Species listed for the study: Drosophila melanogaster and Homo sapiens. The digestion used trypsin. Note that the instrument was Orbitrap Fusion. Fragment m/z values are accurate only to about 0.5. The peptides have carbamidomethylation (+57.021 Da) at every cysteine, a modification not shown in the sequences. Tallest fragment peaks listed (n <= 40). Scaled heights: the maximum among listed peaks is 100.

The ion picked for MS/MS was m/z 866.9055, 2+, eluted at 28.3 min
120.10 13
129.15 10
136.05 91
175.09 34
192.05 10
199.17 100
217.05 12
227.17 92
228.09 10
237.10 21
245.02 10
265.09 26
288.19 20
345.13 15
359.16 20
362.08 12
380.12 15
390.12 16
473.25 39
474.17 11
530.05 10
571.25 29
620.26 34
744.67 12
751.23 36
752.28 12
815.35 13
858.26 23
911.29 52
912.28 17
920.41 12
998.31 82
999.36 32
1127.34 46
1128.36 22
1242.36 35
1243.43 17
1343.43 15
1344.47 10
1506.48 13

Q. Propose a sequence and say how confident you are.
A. LLYTDESCMFNAIR (99%)

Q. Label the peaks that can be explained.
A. y1 175.09, y2 288.19, y3 359.16, y4 473.25, y5 620.26, y6 751.23, y7 911.29, y8 998.31, y9 1127.34, y10 1242.36, y11 1343.43, y12 1506.48, b2 227.17, b3 390.12, y12-H2O 2+ 744.67, a2 199.17, a3 362.08, F immonium 120.10, Y immonium 136.05, y4 isotope 474.17, y6 isotope 752.28, y7 isotope 912.28, y8 isotope 999.36, y9 isotope 1128.36, y10 isotope 1243.43, y11 isotope 1344.47

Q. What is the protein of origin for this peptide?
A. Double-strand break repair protein (mre11, Q9XYZ4, Drosophila melanogaster), residues 380 to 393.

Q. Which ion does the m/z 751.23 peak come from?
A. The m/z 751.23 peak is y6, meaning the last 6 residues (MFNAIR), charge 1+.

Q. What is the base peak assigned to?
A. mz=199.17; ion=a2; description=the first 2 residues (LL), charge 1+, minus CO